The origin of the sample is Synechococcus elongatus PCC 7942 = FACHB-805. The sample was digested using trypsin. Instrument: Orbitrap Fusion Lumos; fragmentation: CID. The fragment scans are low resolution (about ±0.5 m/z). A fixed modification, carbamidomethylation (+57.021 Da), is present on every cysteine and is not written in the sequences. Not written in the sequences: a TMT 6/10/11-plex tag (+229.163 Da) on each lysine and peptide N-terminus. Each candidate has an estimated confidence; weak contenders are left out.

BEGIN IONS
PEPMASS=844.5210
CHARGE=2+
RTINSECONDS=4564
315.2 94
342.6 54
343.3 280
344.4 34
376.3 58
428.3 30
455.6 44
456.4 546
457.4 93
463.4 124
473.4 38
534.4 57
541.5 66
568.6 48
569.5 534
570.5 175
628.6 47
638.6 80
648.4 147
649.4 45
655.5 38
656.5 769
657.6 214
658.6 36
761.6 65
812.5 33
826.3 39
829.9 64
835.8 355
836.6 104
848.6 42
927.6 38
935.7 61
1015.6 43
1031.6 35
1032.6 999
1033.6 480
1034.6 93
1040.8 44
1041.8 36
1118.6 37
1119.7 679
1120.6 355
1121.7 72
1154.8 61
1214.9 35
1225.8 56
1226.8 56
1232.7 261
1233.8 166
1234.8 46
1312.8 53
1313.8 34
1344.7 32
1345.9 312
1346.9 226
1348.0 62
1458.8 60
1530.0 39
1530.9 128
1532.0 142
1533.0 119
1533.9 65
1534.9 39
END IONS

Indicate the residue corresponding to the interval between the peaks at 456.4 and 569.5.
Here the gap is 113.1, a match for leucine or isoleucine (L/I) with its residue mass of 113.1.

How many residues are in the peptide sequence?
12 residues in total.

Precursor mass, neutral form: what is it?
1687.027 Da = 2 × (m/z − 1.00728).

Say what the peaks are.
| m/z | ion |
|---|---|
| 315.2 | a1 |
| 343.3 | b1 |
| 376.3 | y1 |
| 456.4 | b2 |
| 457.4 | b2 isotope |
| 463.4 | y2 |
| 534.4 | y3 |
| 541.5 | a3 |
| 569.5 | b3 |
| 570.5 | b3 isotope |
| 628.6 | a4 |
| 638.6 | b4-H2O |
| 648.4 | y4 |
| 649.4 | y4 isotope |
| 656.5 | b4 |
| 657.6 | b4 isotope |
| 761.6 | y5 |
| 835.8 | precursor-H2O^2 |
| 848.6 | y6 |
| 927.6 | b7 |
| 935.7 | y7 |
| 1015.6 | y8-NH3 |
| 1032.6 | y8 |
| 1033.6 | y8 isotope |
| 1040.8 | b8 |
| 1041.8 | b8 isotope |
| 1119.7 | y9 |
| 1120.6 | y9 isotope |
| 1154.8 | b9 |
| 1214.9 | y10-H2O |
| 1225.8 | b10 |
| 1232.7 | y10 |
| 1233.8 | y10 isotope |
| 1312.8 | b11 |
| 1313.8 | b11 isotope |
| 1345.9 | y11 |
| 1346.9 | y11 isotope |

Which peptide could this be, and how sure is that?
ILLSPSSLNASK
Confidence in the match: secure, 99%
Also possible: none in contention

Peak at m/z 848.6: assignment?
The peak at m/z 848.6 is assigned to y6, which represents the last 6 residues (SLNASK), charge 1+.

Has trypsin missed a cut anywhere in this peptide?
Missed cleavages: none.

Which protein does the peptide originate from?
Probable cell division inhibitor MinD (Synpcc7942_0220, Q31RR7), residues 90 to 101.

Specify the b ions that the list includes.
b1, b2, b3, b4, b7, b8, b9, b10 and b11.